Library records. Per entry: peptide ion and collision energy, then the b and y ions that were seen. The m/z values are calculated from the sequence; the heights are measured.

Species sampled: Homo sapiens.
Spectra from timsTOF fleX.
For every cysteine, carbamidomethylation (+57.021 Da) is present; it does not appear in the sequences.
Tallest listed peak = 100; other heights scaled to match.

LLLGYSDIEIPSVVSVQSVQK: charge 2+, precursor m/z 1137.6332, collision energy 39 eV
875.487, 100% b8 | 647.376, 55% b6
560.344, 50% b5 | 1117.614, 38% b10
1157.652, 30% y11 | 461.272, 29% y4
1685.936, 27% b16 | 1270.737, 27% y12
1399.779, 26% y13 | 874.499, 18% y8
1004.530, 16% b9 | 275.171, 6% y2
775.431, 6% y7

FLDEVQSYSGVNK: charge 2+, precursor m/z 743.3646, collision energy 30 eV
882.432, 100% y8 | 981.500, 58% y9
504.278, 54% y5 | 754.373, 47% y7
505.229, 39% b4 | 261.160, 38% b2
1126.505, 36% b10 | 732.356, 33% b6
376.187, 31% b3 | 667.341, 31% y6
1225.570, 30% y11 | 417.246, 26% y4
819.388, 25% b7 | 1225.573, 24% b11
982.452, 19% b8 | 1069.484, 15% b9
1339.616, 12% b12 | 1110.543, 6% y10
604.298, 5% b5

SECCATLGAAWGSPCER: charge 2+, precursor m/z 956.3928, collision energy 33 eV
705.298, 100% y6 | 1351.541, 61% b13
608.180, 59% b5 | 648.277, 54% y5
879.333, 52% b8 | 962.415, 48% y8
1695.704, 48% y15 | 891.378, 43% y7
1021.408, 42% b10 | 561.245, 41% y4
822.312, 39% b7 | 1207.487, 27% b11
1203.557, 16% y11 | 1033.452, 16% y9
1090.474, 9% y10 | 950.371, 8% b9
537.143, 7% b4

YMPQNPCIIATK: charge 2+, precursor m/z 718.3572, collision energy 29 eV
319.198, 100% y3 | 1141.603, 65% y10
802.449, 45% y7 | 432.282, 42% y4
916.492, 30% y8 | 634.265, 29% b5
1004.433, 22% b8 | 891.349, 21% b7
295.111, 18% b2 | 1044.551, 16% y9

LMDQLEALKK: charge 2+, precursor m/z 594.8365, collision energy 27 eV
588.372, 100% y5 | 488.217, 58% b4
701.456, 51% y6 | 914.465, 31% b8
459.329, 30% y4 | 360.159, 27% b3
801.381, 27% b7 | 944.541, 23% y8
829.514, 16% y7 | 1075.582, 12% y9

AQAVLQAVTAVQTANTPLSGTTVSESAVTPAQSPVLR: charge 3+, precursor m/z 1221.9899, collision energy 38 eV
483.293, 100% b5 | 867.505, 77% y8
968.552, 64% y9 | 484.780, 57% y9^2
1067.621, 56% y10 | 484.324, 53% y4
1192.127, 36% y24^2 | 1281.716, 13% b13
953.541, 12% b10

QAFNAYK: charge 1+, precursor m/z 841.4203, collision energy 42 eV
347.171, 100% b3 | 381.213, 93% y3
495.256, 81% y4 | 310.176, 76% y2
642.325, 73% y5 | 532.251, 64% b5
713.362, 56% y6

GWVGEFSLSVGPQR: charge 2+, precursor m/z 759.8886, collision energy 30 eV
1062.526, 100% b10 | 643.352, 69% y6
457.252, 69% y4 | 244.108, 65% b2
876.425, 56% b8 | 1119.579, 56% y10
343.176, 55% b3 | 756.436, 54% y7
843.468, 50% y8 | 1176.601, 50% y11
1275.669, 50% y12 | 1119.547, 48% b11
556.320, 43% y5 | 400.230, 34% y3
763.341, 34% b7 | 990.537, 34% y9
676.309, 31% b6 | 529.241, 31% b5
400.198, 9% b4 | 963.457, 9% b9